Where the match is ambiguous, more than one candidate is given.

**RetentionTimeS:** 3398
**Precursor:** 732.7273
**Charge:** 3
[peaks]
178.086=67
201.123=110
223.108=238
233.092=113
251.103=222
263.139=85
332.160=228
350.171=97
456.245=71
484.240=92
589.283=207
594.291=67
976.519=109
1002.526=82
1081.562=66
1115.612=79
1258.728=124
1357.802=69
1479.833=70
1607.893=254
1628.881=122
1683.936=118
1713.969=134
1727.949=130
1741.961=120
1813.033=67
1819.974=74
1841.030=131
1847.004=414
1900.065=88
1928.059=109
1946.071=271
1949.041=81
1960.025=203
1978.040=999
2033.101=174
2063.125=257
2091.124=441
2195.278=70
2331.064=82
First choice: YSVYVYKVLKQVHPDTGIS
Confidence in the match: 0.99
Calculated monoisotopic mass: 2195.1627 Da; Precursor error: -1.2 ppm; Cleavages seen: 10 of 18; Observed mass: 2195.160 Da
Matched peaks: [(1978.040, "b17"), (2091.124, "b18"), (1847.004, "y16"), (1946.071, "y17"), (2063.125, "a18"), (1607.893, "b13"), (223.108, "a2"), (332.160, "b3-H2O"), (251.103, "b2"), (589.283, "y6"), (1960.025, "b17-H2O"), (2033.101, "y18"), (1683.936, "y15"), (233.092, "b2-H2O"), (201.123, "y2-H2O"), (1928.059, "y17-H2O"), (350.171, "b3"), (484.240, "internal-PDTGI"), (263.139, "internal-VY"), (1002.526, "b8"), (1115.612, "b9"), (1819.974, "b15"), (594.291, "b5-H2O"), (1081.562, "y10")]

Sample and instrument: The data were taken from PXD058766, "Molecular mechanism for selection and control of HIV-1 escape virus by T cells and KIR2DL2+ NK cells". Organisms in this study: Homo sapiens and Human immunodeficiency virus 1. The sample: strain: CD4.221-C*12:02; material: B lymphoblastoid cells; treatment: HIV-1 NL4-3 PolV472A infection; genotype: virus Pol V472A mutant; time: 3 days post infection; extract: HLA class I peptides (W6/32 immunoprecipitation); fraction: even fraction pool. Data were acquired on peptides that had not been treated with a protease. Measurements were performed with Q Exactive HF as the instrument.